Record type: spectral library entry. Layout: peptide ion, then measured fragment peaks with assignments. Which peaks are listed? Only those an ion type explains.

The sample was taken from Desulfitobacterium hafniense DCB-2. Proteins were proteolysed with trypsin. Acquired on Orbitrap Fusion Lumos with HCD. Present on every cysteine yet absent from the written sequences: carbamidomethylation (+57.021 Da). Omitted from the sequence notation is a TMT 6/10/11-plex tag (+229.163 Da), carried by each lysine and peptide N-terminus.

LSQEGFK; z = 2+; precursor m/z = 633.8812
120.081 <2> = immonium F / 230.171 <100> = intact tag / 315.261 <18> = a1 / 343.256 <20> = b1 /
376.278 <16> = y1 / 402.294 <3> = a2 / 412.278 <2> = b2-H2O / 430.289 <10> = b2 /
523.347 <5> = y2 / 530.353 <5> = a3 / 540.337 <2> = b3-H2O / 558.348 <8> = b3 /
580.369 <15> = y3 / 659.396 <6> = a4 / 687.391 <8> = b4 / 709.412 <6> = y4 /
744.413 <5> = b5 / 820.450 <2> = y5-NH3 / 837.472 <2> = y5 / 863.486 <3> = a6 /
891.482 <2> = b6 / 924.504 <9> = y6
How sure: near certain

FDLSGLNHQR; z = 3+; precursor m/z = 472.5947
110.072 <13> = immonium H / 112.088 <1> = immonium R-NH3 / 120.082 <3> = immonium F / 158.094 <2> = y1-NH3 /
175.120 <17> = y1 / 220.623 <9> = y3^2 / 230.172 <10> = intact tag / 252.111 <7> = NH internal /
266.127 <3> = HQ internal / 269.132 <2> = y4-NH3^2 / 277.645 <4> = y4^2 / 286.153 <7> = y2-NH3 /
303.180 <18> = y2 / 325.674 <2> = y5-NH3^2 / 349.246 <4> = a1 / 354.185 <2> = y6-NH3^2 /
362.699 <2> = y6^2 / 377.241 <13> = b1 / 380.170 <2> = NHQ internal / 422.218 <2> = GLNH internal /
423.213 <4> = y3-NH3 / 440.240 <18> = y3 / 492.269 <100> = b2 / 537.257 <12> = y4-NH3 /
554.283 <31> = y4 / 577.359 <5> = a3 / 605.354 <20> = b3 / 650.341 <2> = y5-NH3 /
664.391 <3> = a4 / 667.368 <5> = y5 / 674.376 <5> = b4-H2O / 692.386 <16> = b4 /
707.363 <6> = y6-NH3 / 721.413 <4> = a5 / 724.389 <14> = y6 / 731.397 <7> = b5-H2O /
749.408 <34> = b5 / 793.411 <1> = y7-H2O / 794.396 <5> = y7-NH3 / 811.422 <10> = y7 /
834.498 <4> = a6 / 862.493 <4> = b6 / 976.536 <3> = b7 / 1039.534 <1> = y9
How sure: near certain

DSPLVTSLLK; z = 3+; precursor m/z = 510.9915
161.093 <2> = TS-CO internal / 171.077 <5> = TS-H2O internal / 173.129 <7> = VT-CO internal / 183.114 <3> = VT-H2O internal /
189.088 <2> = TS internal / 201.124 <3> = VT internal / 230.171 <11> = intact tag / 345.199 <7> = b1 /
359.252 <1> = y1-NH3 / 376.278 <53> = y1 / 404.237 <4> = a2 / 414.221 <3> = b2-H2O /
432.232 <29> = b2 / 489.363 <72> = y2 / 529.286 <5> = b3 / 602.448 <15> = y3 /
614.375 <22> = a4 / 642.370 <100> = b4 / 671.470 <1> = y4-H2O / 689.480 <16> = y4 /
713.444 <8> = a5 / 741.439 <22> = b5 / 772.518 <1> = y5-H2O / 790.528 <13> = y5 /
824.476 <6> = b6-H2O / 842.487 <4> = b6 / 889.597 <1> = y6 / 911.509 <13> = b7-H2O /
929.519 <5> = b7
How sure: near certain

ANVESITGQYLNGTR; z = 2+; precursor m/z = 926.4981
136.077 <23> = immonium Y / 175.120 <50> = y1 / 230.172 <100> = intact tag / 273.214 <43> = a1 /
301.210 <31> = b1 / 387.258 <24> = a2 / 415.253 <76> = b2 / 447.234 <25> = y4 /
486.327 <37> = a3 / 514.322 <41> = b3 / 730.399 <74> = b5 / 843.481 <44> = b6 /
1009.508 <29> = y9 / 1129.611 <53> = b9 / 1209.628 <56> = y11 / 1338.674 <43> = y12 /
1551.775 <33> = y14
How sure: near certain

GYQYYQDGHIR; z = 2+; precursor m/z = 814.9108
110.072 <37> = immonium H / 175.120 <58> = y1 / 230.172 <39> = intact tag / 482.286 <100> = y4 /
578.318 <50> = b3 / 741.380 <57> = b4 / 904.445 <54> = b5 / 1147.532 <62> = b7
How sure: near certain